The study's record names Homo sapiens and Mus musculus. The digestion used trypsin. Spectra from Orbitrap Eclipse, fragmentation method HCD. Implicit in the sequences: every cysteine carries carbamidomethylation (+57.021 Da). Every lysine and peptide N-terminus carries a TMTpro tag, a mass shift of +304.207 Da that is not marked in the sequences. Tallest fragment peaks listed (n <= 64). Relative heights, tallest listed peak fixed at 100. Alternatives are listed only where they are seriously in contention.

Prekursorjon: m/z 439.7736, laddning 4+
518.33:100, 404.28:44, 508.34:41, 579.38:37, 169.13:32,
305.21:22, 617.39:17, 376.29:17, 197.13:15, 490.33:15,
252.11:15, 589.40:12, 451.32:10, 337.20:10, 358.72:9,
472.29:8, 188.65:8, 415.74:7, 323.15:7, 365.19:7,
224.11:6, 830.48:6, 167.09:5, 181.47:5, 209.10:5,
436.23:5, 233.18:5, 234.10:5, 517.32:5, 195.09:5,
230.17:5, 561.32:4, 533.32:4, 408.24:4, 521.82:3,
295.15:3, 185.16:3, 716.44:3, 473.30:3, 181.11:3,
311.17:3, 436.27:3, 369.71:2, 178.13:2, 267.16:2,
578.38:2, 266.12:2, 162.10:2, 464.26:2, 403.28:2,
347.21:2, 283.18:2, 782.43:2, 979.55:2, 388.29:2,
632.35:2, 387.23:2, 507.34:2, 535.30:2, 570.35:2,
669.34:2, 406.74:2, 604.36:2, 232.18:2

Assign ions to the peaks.
b(2)+ (518.33), b(1)+ (404.28), y(2)+ (508.34), y(3)+ (579.38), internal VP-CO (169.13), tag ion (305.21), b(3)+ (617.39), a(1)+ (376.29), internal VP (197.13), a(2)+ (490.33), internal GGH (252.11), a(3)+ (589.40), y(1)+ (451.32), y(4)++ (358.72), y(7)++ (472.29), y(6)++ (415.74), internal GGHA (323.15), internal IGGH (365.19), y(6)+ (830.48), internal GH-CO (167.09), internal HA (209.10), internal GH (195.09), internal PVIGGH (561.32), y(8)++ (521.82), y(4)+ (716.44), internal HA-CO (181.11), internal NVP (311.17), internal GHA (266.12), y(5)++ (387.23), y(9)++ (570.35)

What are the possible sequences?
VNVPVIGGHAGK (high)

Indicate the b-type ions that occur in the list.
b1, b2 and b3.

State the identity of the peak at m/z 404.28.
mz=404.28; ion=b(1)+; description=the first residue (V), charge 1+